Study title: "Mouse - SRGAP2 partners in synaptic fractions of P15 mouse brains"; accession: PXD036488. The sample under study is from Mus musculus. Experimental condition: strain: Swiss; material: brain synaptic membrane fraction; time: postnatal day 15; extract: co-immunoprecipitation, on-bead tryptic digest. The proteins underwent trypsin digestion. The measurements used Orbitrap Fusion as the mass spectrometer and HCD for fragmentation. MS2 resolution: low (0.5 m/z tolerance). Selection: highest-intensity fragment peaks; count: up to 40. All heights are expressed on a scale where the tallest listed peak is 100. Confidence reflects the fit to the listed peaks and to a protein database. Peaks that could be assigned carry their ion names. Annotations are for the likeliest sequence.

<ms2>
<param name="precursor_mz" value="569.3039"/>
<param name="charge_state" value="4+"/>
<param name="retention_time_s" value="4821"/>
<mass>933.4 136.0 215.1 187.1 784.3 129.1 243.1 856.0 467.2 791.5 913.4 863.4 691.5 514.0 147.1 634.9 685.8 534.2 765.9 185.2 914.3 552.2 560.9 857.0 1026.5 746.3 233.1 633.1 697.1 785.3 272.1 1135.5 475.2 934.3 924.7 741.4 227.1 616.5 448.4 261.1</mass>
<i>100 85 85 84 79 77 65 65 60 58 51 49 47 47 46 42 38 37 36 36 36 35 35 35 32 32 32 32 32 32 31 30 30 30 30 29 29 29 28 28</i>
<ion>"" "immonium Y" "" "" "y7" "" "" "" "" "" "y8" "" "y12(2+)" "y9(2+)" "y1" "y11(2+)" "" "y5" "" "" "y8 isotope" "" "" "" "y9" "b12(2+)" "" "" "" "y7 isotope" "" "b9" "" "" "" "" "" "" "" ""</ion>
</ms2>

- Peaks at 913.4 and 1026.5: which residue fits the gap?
  Peak-to-peak difference 113.1; matches leucine or isoleucine (L/I), residue mass 113.1.

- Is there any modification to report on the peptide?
  No modification to report.

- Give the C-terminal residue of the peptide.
  K = lysine.

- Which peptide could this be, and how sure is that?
  LKDFEPYLEILESYSTKAK
ID confidence: 99%

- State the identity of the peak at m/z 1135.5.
  You are looking at b9 at m/z 1135.5, which corresponds to the first 9 residues (LKDFEPYLE), charge 1+.

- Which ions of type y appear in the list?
  y1, y5, y7, y8, y9, y11 and y12.

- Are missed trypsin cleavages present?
  2 in total, after K2 and K17.